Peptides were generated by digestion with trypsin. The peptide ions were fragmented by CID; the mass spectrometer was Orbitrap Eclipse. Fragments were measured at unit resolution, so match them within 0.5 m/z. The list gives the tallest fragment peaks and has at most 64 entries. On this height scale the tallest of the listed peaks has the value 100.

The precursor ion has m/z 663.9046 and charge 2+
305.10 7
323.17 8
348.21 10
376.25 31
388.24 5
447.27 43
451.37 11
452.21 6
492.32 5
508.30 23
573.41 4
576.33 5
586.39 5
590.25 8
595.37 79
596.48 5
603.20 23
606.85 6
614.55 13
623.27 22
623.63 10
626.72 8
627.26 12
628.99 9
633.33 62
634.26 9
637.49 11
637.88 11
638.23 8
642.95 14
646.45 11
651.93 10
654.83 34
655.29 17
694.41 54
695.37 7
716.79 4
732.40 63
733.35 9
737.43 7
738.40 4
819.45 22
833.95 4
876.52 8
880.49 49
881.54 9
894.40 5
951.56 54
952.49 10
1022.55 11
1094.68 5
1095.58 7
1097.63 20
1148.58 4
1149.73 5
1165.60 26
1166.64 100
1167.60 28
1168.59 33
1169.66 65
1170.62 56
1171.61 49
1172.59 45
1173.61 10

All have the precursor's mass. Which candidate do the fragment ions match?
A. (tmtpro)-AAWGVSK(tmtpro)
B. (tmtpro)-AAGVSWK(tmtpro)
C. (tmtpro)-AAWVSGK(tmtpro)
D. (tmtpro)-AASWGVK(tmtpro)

Result: C, (tmtpro)-AAWVSGK(tmtpro).

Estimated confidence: 99%
Fragment assignments:
451.37 y1
508.30 y2
595.37 y3
694.41 y4
880.49 y5
951.56 y6
376.25 b1
447.27 b2
633.33 b3
732.40 b4
819.45 b5
876.52 b6
348.21 a1
654.83 precursor-H2O++
596.48 y3 13C
634.26 b3 13C
695.37 y4 13C
733.35 b4 13C
881.54 y5 13C
952.49 y6 13C